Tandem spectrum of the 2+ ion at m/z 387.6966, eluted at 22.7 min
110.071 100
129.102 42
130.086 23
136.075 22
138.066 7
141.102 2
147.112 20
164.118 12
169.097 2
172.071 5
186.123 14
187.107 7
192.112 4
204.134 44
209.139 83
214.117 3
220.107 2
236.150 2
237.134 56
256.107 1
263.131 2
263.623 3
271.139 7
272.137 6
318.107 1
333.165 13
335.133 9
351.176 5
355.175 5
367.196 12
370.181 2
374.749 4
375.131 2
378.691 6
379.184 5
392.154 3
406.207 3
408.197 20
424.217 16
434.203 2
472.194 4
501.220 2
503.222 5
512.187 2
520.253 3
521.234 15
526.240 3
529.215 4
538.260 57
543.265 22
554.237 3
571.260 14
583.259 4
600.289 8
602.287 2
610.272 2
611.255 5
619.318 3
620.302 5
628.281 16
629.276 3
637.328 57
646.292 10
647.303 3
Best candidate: HVNGYGK
How sure: near certain, 99%
PTMs: none
Theoretical neutral mass: 773.3820 Da
Share of listed intensity explained: 88%
Protein match: Dihydrolipoyl dehydrogenase, mitochondrial (DLD, P09622)
Residues: 149-155
Neutral mass: 773.379 Da
Ion assignments: 110.07: imm. H; 129.10: y1-H2O; 130.09: y1-NH3; 136.08: imm. Y; 147.11: y1; 172.07: internal NG; 186.12: y2-H2O; 187.11: y2-NH3; 204.13: y2; 209.14: a2; 214.12: internal VN; 237.13: b2; 271.14: internal VNG; 333.17: b3-H2O; 335.13: internal NGY; 351.18: b3; 367.20: y3; 378.69: p-H2O²⁺; 379.18: p-NH3²⁺; 392.15: internal NGYG; 406.21: y4-H2O; 408.20: b4; 424.22: y4; 434.20: internal VNGY; 521.23: y5-NH3; 538.26: y5; 543.27: a5; 554.24: b5-NH3; 571.26: b5; 600.29: a6; 610.27: b6-H2O; 611.26: b6-NH3; 620.30: y6-NH3; 628.28: b6; 637.33: y6

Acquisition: Organism of origin: Homo sapiens. Fragmentation: HCD.